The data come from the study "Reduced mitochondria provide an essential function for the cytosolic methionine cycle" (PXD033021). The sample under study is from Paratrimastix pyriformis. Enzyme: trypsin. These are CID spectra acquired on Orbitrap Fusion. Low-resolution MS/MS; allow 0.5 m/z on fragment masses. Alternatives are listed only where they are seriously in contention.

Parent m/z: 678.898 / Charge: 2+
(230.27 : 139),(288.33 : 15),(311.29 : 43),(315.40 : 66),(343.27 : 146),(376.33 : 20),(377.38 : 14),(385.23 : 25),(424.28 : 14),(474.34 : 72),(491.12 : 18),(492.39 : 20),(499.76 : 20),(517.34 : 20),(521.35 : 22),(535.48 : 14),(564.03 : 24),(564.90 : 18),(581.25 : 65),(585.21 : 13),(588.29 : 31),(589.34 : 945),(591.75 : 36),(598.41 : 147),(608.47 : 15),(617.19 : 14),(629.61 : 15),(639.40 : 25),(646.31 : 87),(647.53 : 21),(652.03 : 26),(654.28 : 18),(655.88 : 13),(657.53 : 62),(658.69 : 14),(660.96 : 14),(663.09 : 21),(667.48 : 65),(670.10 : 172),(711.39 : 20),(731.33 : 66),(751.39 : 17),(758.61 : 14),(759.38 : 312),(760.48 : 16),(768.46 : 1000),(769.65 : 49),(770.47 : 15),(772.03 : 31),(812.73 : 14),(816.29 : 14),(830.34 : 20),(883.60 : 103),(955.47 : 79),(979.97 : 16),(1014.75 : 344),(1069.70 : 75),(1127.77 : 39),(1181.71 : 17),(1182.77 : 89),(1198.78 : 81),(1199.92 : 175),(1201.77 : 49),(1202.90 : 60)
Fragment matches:
y5+	598.41
y7+	768.46
y8+	883.60
y9+	1014.75
b1+	343.27
b2+	474.34
b3+	589.34
b4+	646.31
b5+	759.38
b7+	955.47
b8+	1069.70
b9+	1182.77
y5-NH3+	581.25
a1+	315.40
prec-H2O++	670.10
b5+ 13C	760.48
y7+ 13C	769.65
First choice: (tmt)-IMDGLPVNIR (confidence 99%)
Chemical formula: C57[13C]4H106N15[15N]O16S | Calculated monoisotopic mass: 1355.7798 Da | Bonds covered: 8 of 9 | Peptide ends: one end was not made by the enzyme